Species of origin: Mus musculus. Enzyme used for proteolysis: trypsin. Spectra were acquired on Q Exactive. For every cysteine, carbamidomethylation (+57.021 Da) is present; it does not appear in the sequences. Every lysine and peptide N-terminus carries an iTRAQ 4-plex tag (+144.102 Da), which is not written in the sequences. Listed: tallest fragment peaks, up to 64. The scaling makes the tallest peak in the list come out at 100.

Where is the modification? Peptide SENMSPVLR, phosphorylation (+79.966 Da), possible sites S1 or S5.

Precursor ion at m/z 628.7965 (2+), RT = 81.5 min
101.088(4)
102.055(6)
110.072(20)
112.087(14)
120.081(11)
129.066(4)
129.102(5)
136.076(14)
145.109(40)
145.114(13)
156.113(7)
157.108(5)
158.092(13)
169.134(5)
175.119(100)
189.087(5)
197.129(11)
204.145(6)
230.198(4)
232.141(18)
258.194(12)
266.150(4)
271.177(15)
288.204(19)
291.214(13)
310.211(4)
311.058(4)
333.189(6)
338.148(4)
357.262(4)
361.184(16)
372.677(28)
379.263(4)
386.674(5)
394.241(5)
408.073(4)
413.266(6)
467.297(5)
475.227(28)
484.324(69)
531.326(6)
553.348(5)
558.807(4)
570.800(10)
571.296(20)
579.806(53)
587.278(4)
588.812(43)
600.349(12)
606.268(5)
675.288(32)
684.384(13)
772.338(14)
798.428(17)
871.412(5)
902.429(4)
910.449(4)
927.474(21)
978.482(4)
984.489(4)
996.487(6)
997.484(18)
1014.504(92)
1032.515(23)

Take b1 at 232.141, b2 at 361.184 and b3 at 475.227: this evidence fits S5 and not S1. Position of the modification: S5. Written out: SENMS(ph)PVLR.

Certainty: 0.99
Identified fragments: 175.119 = y1; 288.204 = y2; 484.324 = y4; 232.141 = b1; 361.184 = b2; 475.227 = b3; 606.268 = b4; 157.108 = y1-H2O; 158.092 = y1-NH3; 271.177 = y2-NH3; 467.297 = y4-NH3; 553.348 = y5-H3PO4; 684.384 = y6-H3PO4; 798.428 = y7-H3PO4; 927.474 = y8-H3PO4; 675.288 = b5-H3PO4; 772.338 = b6-H3PO4; 871.412 = b7-H3PO4; 984.489 = b8-H3PO4; 204.145 = a1; 333.189 = a2; 579.806 = precursor-H3PO4^2+; 169.134 = PV-CO internal; 197.129 = PV internal; 310.211 = PVL internal; 102.055 = imm(E); 112.087 = imm(R-NH3); 145.109 = intact tag